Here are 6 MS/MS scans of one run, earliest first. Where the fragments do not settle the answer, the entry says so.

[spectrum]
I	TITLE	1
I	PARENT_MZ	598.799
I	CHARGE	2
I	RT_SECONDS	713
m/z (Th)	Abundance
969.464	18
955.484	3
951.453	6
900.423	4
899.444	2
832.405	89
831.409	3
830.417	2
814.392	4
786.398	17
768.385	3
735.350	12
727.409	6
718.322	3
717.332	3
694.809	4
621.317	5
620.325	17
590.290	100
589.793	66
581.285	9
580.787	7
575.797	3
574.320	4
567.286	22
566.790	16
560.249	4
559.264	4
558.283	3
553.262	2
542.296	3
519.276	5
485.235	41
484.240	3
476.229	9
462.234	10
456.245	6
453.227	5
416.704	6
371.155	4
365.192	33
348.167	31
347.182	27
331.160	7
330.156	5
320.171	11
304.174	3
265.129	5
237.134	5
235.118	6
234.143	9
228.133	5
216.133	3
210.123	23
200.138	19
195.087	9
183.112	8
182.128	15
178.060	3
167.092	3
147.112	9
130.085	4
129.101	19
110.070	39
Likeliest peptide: QVHPDTGIS[+27.9949]SK (probable)
Intensity explained: 76%
Observed mass: 1195.583 Da
Peak annotations: 110.07 H immonium; 129.10 y1-H2O; 130.09 y1-NH3; 147.11 y1; 200.14 a2; 210.12 b2-H2O; 216.13 y2-H2O; 228.13 b2; 234.14 y2; 235.12 int(HP); 237.13 int(VH); 331.16 y3-H2O; 347.18 b3-H2O; 348.17 b3-NH3; 365.19 b3; 371.16 int(PDTG); 416.70 y8^2; 476.23 y9-H2O^2; 484.24 int(PDTGI); 485.24 y9^2; 519.28 y5; 559.26 b5-H2O; 560.25 b5-NH3; 589.79 parent-H2O^2; 590.29 parent-NH3^2; 620.33 y6; 717.33 b7-H2O; 718.32 b7-NH3; 735.35 b7; 814.39 y8-H2O; 830.42 b8-H2O; 831.41 b8-NH3; 832.41 y8; 951.45 y9-H2O; 969.46 y9

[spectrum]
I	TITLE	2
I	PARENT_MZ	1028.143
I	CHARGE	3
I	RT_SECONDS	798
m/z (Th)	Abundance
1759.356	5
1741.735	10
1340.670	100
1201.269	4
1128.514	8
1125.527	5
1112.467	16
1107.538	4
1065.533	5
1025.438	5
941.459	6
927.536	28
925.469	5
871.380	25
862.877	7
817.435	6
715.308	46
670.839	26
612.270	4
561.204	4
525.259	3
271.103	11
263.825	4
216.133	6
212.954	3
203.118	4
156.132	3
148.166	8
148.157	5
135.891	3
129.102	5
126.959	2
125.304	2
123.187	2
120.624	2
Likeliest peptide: GEQNRTFQAGSPPQEAGQAAEAEDGKGSHK (outside chance)
Observed mass: 3081.407 Da
Peak annotations: 129.10 y1-H2O; 1125.53 y23^2; 1128.51 y11

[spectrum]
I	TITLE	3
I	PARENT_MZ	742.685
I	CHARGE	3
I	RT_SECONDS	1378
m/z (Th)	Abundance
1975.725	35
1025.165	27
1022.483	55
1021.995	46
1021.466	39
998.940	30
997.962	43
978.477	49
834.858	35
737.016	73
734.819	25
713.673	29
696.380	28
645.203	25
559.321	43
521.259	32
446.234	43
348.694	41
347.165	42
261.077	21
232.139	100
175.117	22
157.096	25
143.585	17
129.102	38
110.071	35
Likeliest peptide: SPSGSQRPSVSDDTEHLVN[+0.9840]GR (probable)
Intensity explained: 60%
Observed mass: 2225.033 Da
Peak annotations: 110.07 H immonium; 157.10 a2; 175.12 y1; 232.14 y2; 347.17 y3; 348.69 y6^2; 446.23 y4; 521.26 y9^2; 559.32 y5; 696.38 y6; 713.67 y20^3; 737.02 parent-NH3^3; 997.96 b19^2; 1021.47 y19^2

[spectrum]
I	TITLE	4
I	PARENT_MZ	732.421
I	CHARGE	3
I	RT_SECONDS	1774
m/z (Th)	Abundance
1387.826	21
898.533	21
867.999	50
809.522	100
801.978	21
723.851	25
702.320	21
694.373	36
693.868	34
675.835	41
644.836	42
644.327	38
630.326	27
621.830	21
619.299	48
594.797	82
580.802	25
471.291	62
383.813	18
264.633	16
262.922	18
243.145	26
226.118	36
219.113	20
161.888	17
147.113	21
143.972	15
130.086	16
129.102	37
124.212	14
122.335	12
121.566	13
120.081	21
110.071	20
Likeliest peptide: AFNKPHLAN[+0.9840]GHVVPIKPQVK (favoured)
Observed mass: 2194.241 Da
Peak annotations: 110.07 H immonium; 120.08 F immonium; 129.10 y1-H2O; 130.09 y1-NH3; 147.11 y1; 219.11 b2; 226.12 int(PQ); 243.15 int(NK); 471.29 y4; 594.80 b11^2; 644.33 b12^2; 693.87 b13^2; 694.37 b13^2 iso1; 809.52 y7; 868.00 y16^2; 1387.83 y13

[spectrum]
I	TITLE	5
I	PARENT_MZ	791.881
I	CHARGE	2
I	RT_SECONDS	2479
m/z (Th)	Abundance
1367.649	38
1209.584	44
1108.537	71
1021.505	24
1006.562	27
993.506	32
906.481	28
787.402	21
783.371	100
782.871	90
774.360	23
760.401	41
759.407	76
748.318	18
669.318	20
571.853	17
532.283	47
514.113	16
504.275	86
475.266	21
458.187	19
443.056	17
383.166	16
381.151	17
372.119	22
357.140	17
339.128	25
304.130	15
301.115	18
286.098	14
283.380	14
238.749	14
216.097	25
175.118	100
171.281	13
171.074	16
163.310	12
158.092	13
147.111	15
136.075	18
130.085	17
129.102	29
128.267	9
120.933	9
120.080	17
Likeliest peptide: QSSATS[+27.9949]SFGGLGGGSVR (uncertain) / QSSATSS[+27.9949]FGGLGGGSVR (uncertain)
The peaks do not settle the modification site.
Protein: Keratin, type I cytoskeletal 19 (KRT19, P08727)
Observed mass: 1581.747 Da
Peak annotations (top candidate): 120.08 F immonium; 158.09 y1-NH3; 175.12 y1; 216.10 b2; 286.10 b3-NH3; 357.14 b4-NH3; 458.19 b5-NH3; 475.27 y5; 532.28 y6; 759.41 y9; 782.87 parent-H2O^2; 783.37 parent-NH3^2; 906.48 y10; 993.51 y11; 1108.54 y12; 1209.58 y13; 1367.65 y15

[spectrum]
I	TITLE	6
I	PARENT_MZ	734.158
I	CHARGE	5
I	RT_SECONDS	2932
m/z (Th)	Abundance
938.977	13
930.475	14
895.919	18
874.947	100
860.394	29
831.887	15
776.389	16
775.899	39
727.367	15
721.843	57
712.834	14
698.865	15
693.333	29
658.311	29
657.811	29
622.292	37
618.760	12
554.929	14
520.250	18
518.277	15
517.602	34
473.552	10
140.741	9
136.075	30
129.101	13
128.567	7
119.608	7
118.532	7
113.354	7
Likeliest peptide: RLSSAHN[+0.9840]GGSAFGAAGYGGAQPTPPMPTRPVSFHER (favoured)
Observed mass: 3665.754 Da
Peak annotations: 136.08 Y immonium; 517.60 y13^3; 520.25 b11^2; 554.93 b18^3; 622.29 b13^2; 657.81 b14^2; 658.31 b14^2 iso1; 693.33 b15^2; 712.83 b16-H2O^2; 721.84 b16^2; 727.37 y12^2; 775.90 y13^2; 831.89 b18^2; 860.39 b19^2; 874.95 y15^2; 895.92 b20^2; 930.48 y16-NH3^2; 938.98 y16^2

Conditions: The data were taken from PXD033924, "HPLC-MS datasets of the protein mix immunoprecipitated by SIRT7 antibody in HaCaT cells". Sample species: Homo sapiens. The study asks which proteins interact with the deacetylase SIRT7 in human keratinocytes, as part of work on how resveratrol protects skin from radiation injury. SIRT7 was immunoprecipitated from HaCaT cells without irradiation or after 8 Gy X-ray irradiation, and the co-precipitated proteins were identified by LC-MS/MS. Sample conditions: strain: HaCaT; material: keratinocyte cell lysate; medium: DMEM with 10% fetal bovine serum. The proteins had been digested by trypsin. Run on Orbitrap Fusion, fragmented with HCD.